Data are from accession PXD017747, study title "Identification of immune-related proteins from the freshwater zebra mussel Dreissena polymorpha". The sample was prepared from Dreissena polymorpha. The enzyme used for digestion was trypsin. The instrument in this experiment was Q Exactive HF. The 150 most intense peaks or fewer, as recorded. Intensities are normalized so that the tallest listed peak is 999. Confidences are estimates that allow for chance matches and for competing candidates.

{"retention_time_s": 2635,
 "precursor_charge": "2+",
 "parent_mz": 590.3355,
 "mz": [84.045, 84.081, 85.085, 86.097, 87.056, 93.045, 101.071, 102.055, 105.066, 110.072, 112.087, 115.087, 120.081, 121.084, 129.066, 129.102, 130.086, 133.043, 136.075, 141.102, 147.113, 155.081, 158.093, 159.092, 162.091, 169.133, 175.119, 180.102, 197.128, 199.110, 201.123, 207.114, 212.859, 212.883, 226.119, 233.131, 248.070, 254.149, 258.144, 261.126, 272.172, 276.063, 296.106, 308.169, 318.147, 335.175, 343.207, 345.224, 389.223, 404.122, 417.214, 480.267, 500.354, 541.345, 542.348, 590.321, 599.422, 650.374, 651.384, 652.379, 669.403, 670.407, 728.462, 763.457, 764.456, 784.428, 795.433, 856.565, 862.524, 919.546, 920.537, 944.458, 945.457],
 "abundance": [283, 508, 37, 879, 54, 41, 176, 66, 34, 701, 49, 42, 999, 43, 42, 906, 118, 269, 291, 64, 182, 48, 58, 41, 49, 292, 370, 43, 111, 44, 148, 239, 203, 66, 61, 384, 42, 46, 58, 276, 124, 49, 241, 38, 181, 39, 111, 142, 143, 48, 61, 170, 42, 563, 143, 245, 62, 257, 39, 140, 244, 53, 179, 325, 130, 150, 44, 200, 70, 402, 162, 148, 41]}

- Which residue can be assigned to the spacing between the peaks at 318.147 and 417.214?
  Taking the difference yields 99.067, in agreement with valine (V), residue mass 99.068.

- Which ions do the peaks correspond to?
  175.12  y(1)+ +R
272.17  y(2)+ +P
343.21  y(3)+ +A
480.27  y(4)+ +H
650.37  y(6)+ +AV
763.46  y(7)+ +I
862.52  y(8)+ +V
919.55  y(9)+ +G
261.13  b(2)+ +M[Oxidation]L
318.15  b(3)+ +G
417.21  b(4)+ +V
158.09  y(1)-NH3+
197.13  b(2)-CH4SO+
254.15  b(3)-CH4SO+
233.13  a(2)+
389.22  a(4)+
308.17  internal-AVH
86.10  imm. L/I
110.07  imm. H
112.09  imm. R-NH3
764.46  y(7)+ iso1

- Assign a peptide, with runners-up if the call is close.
  M[Oxidation]LGVIAVHAPR
Estimated confidence: very strong

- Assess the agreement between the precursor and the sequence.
  Calculated m/z 590.3370 implies an error of -2.5 ppm.

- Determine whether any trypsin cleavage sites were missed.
  It has none.